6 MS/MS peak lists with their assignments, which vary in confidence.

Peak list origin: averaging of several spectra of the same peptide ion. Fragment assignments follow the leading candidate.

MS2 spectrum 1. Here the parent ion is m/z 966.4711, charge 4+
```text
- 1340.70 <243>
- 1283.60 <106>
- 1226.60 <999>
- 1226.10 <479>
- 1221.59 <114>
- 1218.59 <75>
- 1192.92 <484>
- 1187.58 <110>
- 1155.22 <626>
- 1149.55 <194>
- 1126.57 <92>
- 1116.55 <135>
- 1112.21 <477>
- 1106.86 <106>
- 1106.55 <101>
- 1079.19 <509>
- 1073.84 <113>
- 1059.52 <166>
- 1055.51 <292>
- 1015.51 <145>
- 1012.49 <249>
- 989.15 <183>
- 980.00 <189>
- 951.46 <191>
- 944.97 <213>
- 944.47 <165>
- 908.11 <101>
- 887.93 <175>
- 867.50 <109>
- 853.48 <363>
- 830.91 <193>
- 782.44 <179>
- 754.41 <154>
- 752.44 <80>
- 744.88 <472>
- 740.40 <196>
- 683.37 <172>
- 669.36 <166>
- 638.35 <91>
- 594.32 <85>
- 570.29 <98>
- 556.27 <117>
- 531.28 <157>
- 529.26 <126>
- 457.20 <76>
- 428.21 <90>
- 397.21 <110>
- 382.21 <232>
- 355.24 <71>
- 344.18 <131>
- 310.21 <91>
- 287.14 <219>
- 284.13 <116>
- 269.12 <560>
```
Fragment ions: 744.88: y12^2+; 830.91: y14^2+; 887.93: y15^2+; 944.47: y16^2+; 980.00: y17^2+; 1015.51: y18^2+; 1226.10: y22^2+; 1283.60: y23^2+; 908.11: y24^3+; 1055.51: y28^3+; 1079.19: y29^3+; 1112.21: y30^3+; 1155.22: y31^3+; 1192.92: y32^3+; 1226.60: y33^3+; 287.14: b3; 529.26: b5; 1149.55: b32^3+; 1340.70: y11-NH3; 269.12: b3-H2O; 382.21: b4-H2O; 344.18: int. TLE; 944.97: y16^2+ isotope
Likeliest peptide: NATLEVAEALERN(deam)GYNSAALNGDMNQALREQTLER [favoured]; NATLEVAEALERNGYN(deam)SAALNGDMNQALREQTLER [outside chance]
The doubt is over which residue is modified.

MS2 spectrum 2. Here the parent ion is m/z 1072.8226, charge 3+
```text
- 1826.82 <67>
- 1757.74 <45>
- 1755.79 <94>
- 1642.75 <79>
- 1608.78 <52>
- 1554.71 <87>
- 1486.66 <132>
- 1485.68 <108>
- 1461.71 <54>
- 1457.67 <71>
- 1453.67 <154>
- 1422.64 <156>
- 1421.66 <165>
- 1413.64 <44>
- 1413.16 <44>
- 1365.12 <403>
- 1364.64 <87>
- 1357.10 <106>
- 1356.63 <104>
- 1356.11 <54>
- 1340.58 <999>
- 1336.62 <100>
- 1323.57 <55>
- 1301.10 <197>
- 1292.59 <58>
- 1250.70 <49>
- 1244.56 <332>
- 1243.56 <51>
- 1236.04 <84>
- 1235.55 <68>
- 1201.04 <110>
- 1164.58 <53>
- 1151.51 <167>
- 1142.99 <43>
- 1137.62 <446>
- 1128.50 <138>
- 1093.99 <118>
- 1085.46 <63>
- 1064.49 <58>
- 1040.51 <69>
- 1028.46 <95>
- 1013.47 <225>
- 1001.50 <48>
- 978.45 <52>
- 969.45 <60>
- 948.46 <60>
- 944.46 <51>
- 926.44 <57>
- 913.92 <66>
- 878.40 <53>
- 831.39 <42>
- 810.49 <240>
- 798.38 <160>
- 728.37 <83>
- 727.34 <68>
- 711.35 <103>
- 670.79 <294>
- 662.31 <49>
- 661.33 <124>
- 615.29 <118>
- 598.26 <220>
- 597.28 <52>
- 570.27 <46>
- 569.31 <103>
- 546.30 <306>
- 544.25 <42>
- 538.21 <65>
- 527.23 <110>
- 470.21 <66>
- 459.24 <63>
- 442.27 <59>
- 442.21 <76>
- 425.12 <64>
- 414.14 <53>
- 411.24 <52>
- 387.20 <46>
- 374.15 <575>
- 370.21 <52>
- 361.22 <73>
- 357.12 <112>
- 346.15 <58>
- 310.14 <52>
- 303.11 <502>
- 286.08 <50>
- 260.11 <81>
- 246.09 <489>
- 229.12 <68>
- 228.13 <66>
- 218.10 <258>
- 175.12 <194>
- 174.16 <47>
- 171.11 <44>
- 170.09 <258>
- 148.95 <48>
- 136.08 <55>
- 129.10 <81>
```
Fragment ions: 175.12: y1; 361.22: y3; 546.30: y5; 661.33: y6; 798.38: y7; 926.44: y8; 1013.47: y9; 1128.50: y10; 1340.58: y12; 670.79: y12^2+; 1453.67: y13; 727.34: y13^2+; 1554.71: y14; 1755.79: y16; 878.40: y16^2+; 1826.82: y17; 913.92: y17^2+; 1028.46: y19^2+; 1093.99: y20^2+; 1151.51: y21^2+; 1201.04: y22^2+; 1244.56: y23^2+; 1301.10: y24^2+; 1336.62: y25^2+; 1365.12: y26^2+; 1421.66: y27^2+; 1485.68: y29^2+; 1323.57: y12-NH3; 1142.99: y21-NH3^2+; 1235.55: y23-H2O^2+; 1236.04: y23-NH3^2+; 1292.59: y24-NH3^2+; 1413.16: y27-NH3^2+; 286.08: b3-H2O; 357.12: b4-H2O; 470.21: b5-H2O; 527.23: b6-H2O; 598.26: b7-H2O; 711.35: b8-H2O; 171.11: int. LG; 260.11: int. MGA; 1413.64: y27-NH3^2+ isotope
Likeliest peptide: N(deam)MGALGALSVDMTQANSTLPDDSQHDGQSVR [secure]
Matched intensity: 51%

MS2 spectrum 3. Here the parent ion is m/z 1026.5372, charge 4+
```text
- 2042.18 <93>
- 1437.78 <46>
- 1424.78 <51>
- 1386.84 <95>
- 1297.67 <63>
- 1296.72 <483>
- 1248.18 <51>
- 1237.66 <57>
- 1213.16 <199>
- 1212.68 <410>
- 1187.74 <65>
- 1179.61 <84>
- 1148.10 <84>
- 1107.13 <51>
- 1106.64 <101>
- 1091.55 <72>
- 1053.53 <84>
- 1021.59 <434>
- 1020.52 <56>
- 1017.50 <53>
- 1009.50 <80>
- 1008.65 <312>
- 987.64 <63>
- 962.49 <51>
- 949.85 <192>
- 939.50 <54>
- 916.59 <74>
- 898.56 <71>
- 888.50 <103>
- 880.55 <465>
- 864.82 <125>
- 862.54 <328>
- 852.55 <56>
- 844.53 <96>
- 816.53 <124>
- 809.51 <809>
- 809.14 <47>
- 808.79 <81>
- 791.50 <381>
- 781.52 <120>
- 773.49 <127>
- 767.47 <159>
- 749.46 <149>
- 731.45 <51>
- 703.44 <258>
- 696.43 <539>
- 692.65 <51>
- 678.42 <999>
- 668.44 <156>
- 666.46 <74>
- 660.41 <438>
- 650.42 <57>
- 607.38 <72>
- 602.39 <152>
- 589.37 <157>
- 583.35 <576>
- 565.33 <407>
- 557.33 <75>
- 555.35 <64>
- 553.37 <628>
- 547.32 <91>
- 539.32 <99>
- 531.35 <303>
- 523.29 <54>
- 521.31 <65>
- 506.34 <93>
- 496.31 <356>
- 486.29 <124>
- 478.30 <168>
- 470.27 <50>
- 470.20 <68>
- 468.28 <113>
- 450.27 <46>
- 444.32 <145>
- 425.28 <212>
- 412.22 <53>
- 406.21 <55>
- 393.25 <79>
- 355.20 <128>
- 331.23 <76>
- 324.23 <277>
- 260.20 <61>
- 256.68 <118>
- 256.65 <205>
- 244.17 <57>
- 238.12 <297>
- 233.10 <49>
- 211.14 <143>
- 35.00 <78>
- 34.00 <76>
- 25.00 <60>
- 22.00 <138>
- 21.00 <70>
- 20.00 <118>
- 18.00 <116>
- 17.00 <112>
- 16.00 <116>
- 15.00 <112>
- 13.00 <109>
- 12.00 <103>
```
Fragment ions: 260.20: y2; 553.37: y5; 666.46: y6; 916.59: y8; 987.64: y9; 1187.74: y11; 1386.84: y13; 2042.18: y19; 1021.59: y19^2+; 1106.64: y21^2+; 1212.68: y23^2+; 808.79: y23^3+; 1248.18: y24^2+; 1296.72: y25^2+; 864.82: y25^3+; 888.50: y26^3+; 949.85: y28^3+; 1107.13: y21^2+ isotope
Likeliest peptide: PEAGFEHQKTMPSAPAPDGLPSETQIAQSLAHLLPPVLK [probable]
Matched intensity: 20%

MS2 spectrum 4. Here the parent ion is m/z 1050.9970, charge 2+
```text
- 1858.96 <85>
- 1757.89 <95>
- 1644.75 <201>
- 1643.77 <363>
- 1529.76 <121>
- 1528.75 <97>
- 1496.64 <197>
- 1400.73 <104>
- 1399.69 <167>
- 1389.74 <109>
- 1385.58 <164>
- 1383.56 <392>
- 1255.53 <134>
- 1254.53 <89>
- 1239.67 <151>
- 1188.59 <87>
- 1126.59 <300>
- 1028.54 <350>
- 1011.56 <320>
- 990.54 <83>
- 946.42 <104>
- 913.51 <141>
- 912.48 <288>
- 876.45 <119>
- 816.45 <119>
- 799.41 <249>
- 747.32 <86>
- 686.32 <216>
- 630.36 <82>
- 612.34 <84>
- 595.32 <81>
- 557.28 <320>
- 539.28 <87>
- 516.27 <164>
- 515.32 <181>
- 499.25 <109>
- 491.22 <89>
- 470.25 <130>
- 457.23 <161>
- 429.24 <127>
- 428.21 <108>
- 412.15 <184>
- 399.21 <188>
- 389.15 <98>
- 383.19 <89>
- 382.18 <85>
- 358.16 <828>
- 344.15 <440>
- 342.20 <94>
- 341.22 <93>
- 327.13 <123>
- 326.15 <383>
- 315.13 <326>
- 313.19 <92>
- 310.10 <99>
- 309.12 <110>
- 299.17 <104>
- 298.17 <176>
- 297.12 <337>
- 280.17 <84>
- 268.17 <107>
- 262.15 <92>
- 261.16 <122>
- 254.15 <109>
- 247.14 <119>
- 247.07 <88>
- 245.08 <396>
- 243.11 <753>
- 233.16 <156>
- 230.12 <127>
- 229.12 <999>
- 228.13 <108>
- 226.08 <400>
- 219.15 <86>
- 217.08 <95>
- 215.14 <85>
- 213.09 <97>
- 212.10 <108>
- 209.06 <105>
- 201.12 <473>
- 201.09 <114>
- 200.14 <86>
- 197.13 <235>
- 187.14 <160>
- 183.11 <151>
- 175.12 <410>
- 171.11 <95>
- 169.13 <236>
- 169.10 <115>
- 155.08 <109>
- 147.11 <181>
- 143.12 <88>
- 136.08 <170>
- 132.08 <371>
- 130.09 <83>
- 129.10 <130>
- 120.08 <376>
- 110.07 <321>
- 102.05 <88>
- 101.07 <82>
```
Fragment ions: 175.12: y1; 262.15: y2; 399.21: y3; 470.25: y4; 557.28: y5; 686.32: y6; 799.41: y7; 912.48: y8; 1011.56: y9; 1126.59: y10; 1239.67: y11; 1399.69: y12; 1528.75: y13; 1643.77: y14; 382.18: y3-NH3; 539.28: y5-H2O; 226.08: b2-H2O; 327.13: b3-H2O; 358.16: int. LDE; 389.15: int. C(cam)LD; 101.07: imm(Q); 102.05: imm(E); 110.07: imm(H); 1529.76: y13 isotope
Likeliest peptide: N(deam)QTLDEC(cam)LDVIIESAHSR [secure]
Matched intensity: 29%

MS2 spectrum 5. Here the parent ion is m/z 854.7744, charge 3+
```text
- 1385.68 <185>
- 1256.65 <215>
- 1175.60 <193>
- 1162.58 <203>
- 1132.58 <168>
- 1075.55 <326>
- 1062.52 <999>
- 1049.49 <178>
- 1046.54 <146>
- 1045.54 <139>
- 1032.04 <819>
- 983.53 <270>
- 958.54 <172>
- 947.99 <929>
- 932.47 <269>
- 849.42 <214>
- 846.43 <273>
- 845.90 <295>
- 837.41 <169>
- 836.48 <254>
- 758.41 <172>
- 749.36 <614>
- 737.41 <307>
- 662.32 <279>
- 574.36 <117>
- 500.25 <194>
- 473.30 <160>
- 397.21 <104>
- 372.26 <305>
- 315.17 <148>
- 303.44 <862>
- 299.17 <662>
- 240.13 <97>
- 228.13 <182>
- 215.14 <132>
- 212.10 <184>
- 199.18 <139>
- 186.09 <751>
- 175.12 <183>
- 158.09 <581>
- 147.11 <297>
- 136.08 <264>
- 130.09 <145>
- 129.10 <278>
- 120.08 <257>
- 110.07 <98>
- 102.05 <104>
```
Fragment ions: 147.11: y1; 372.26: y3; 473.30: y4; 574.36: y5; 737.41: y6; 836.48: y7; 983.53: y8; 1256.65: y11; 1385.68: y12; 947.99: y17^2+; 1032.04: y19^2+; 1075.55: y20^2+; 1132.58: y21^2+; 186.09: b2; 299.17: b3; 500.25: b5; 129.10: y1-H2O; 130.09: y1-NH3; 1046.54: b11-H2O; 158.09: a2; 228.13: int. LN; 315.17: int. LNS; 397.21: int. PLGE; 102.05: imm(E); 120.08: imm(F); 136.08: imm(Y)
Likeliest peptide: NALNSPAPLGELESDAFVYTTPKK [secure]
Matched intensity: 58%

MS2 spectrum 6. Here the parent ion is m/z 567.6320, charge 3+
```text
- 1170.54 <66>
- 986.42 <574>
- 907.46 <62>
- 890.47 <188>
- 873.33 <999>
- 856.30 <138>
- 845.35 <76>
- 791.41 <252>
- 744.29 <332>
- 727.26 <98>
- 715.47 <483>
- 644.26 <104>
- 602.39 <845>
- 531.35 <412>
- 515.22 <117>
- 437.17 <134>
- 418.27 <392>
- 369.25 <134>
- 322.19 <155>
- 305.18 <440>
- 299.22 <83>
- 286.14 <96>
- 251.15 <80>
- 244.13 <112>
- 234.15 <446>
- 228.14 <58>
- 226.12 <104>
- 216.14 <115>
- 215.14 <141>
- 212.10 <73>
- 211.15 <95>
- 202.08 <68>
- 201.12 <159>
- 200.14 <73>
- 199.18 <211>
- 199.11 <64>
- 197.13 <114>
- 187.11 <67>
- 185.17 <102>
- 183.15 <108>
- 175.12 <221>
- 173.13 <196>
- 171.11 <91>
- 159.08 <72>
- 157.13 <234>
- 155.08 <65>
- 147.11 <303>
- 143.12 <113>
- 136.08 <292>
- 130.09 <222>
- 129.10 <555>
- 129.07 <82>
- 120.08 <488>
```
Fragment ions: 147.11: y1; 234.15: y2; 305.18: y3; 418.27: y4; 531.35: y5; 602.39: y6; 715.47: y7; 744.29: b7; 873.33: b8; 437.17: b8^2+; 986.42: b9; 1170.54: b11; 129.10: y1-H2O; 130.09: y1-NH3; 216.14: y2-H2O; 201.12: y4-NH3^2+; 727.26: b7-NH3; 856.30: b8-NH3; 202.08: a2; 845.35: a8; 159.08: int. AS; 369.25: int. AILA
Likeliest peptide: NDGRDADELLAILASK [uncertain]; N(deam)DGRDANELLAILASK [outside chance]; NDGRDAN(deam)ELLAILASK [outside chance]

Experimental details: Origin (species): Escherichia coli. Fragmentation = HCD.